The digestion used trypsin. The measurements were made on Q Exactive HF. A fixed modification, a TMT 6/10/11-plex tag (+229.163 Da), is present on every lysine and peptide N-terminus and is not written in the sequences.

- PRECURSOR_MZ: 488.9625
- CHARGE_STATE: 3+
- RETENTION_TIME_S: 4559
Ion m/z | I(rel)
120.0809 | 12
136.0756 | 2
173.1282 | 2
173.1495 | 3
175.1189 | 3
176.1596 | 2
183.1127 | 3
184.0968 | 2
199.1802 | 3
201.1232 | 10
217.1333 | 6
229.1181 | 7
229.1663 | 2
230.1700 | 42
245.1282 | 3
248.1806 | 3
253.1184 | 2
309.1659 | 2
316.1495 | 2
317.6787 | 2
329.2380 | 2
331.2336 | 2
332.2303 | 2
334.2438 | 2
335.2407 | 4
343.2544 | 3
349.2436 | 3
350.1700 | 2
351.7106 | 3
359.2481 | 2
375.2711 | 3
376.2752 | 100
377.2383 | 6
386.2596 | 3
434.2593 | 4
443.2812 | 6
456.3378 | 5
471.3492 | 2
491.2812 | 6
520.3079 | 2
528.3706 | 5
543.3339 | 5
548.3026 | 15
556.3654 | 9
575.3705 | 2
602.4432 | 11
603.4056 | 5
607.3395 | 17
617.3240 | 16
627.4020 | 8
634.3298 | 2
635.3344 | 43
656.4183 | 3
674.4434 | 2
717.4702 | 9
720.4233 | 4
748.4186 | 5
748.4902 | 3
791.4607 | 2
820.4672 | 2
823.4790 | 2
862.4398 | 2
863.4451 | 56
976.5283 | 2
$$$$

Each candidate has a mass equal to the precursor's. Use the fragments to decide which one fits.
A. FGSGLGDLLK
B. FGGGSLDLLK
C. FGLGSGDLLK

Final answer: B, FGGGSLDLLK. Tally of matched b and y ions: 9 for A, 11 for B and 9 for C.

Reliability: very strong, 99%
What each peak is: 376.2752 (y1); 602.4432 (y3); 717.4702 (y4); 377.2383 (b1); 434.2593 (b2); 491.2812 (b3); 548.3026 (b4); 635.3344 (b5); 748.4186 (b6); 863.4451 (b7); 976.5283 (b8); 471.3492 (y2-H2O); 617.3240 (b5-H2O); 349.2436 (a1); 520.3079 (a4); 607.3395 (a5); 720.4233 (a6); 173.1282 (int(SL-CO)); 183.1127 (int(SL-H2O)); 201.1232 (int(SL)); 229.1181 (int(LD)); 316.1495 (int(SLD)); 120.0809 (imm. F); 230.1700 (whole tag)